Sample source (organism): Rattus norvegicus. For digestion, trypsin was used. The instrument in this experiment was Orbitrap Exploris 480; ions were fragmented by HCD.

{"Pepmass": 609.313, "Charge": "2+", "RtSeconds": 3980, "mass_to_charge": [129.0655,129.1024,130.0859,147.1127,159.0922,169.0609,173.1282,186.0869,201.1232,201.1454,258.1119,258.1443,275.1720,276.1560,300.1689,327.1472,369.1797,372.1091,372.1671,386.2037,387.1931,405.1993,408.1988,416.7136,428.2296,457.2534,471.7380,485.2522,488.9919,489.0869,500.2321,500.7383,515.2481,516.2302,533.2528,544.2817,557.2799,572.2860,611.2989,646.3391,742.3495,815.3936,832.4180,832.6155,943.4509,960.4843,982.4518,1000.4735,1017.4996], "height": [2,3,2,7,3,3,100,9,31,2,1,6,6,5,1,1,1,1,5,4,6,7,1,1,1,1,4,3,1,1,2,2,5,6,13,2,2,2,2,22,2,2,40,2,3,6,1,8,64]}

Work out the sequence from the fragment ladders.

Neutral precursor mass: 1216.611 Da, from m/z 609.313 at charge 2+.

y ions, from the C-terminus, starting at water plus a proton (19.018):
y1 147.1127: +128.0949 = K
y2 276.1560: +129.0433 = E
y3 405.1993: +129.0433 = E
y4 533.2528: +128.0535 = Q
y5 646.3391: +113.0863 = L/I
y6 832.4180: +186.0789 = W
y7 960.4843: +128.0663 = Q
y8 1017.4996: +57.0153 = G
Step from the last y ion to MH+: 200.12 = possibly L/I + S, or T + V

b series from the N-terminal end, starting value H+ (1.007):
b2 201.1232: +200.1159 = possibly L/I + S, or T + V
b3 258.1443: +57.0211 = G
b4 386.2037: +128.0594 = Q
b5 572.2860: +186.0823 = W

Combined: [gap 200.1159]GQWLQEEK. These steps give only the mass of each gap. Mass does not tell L from I, so L stands for either.

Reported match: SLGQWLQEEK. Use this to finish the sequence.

The gap of 200.1159 is SL, calculated 200.116.
The whole peptide comes to 1216.609 Da, against 1216.611 measured.

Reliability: secure
What each peak is: a2 (173.1282) | y8 (1017.4996) | y6 (832.4180) | b2 (201.1232) | y5 (646.3391) | y4 (533.2528) | internal GQ (186.0869) | y8-NH3 (1000.4735) | y1 (147.1127) | y3 (405.1993) | y4-NH3 (516.2302) | y3-H2O (387.1931) | y7 (960.4843) | b3 (258.1443) | internal GQW (372.1671) | y4-H2O (515.2481) | y2 (276.1560) | y7-H2O++ (471.7380) | b4 (386.2037) | Imm-W (159.0922) | y7-NH3 (943.4509) | internal LGQW (485.2522) | y1-H2O (129.1024) | b5 (572.2860) | y8-NH3++ (500.7383) | y1-NH3 (130.0859) | y9-NH3++ (557.2799) | y6-NH3 (815.3936) | internal LQEE (500.2321) | internal WL (300.1689) | b4-NH3 (369.1797) | y6-NH3++ (408.1988) | y6++ (416.7136) | internal QWL (428.2296)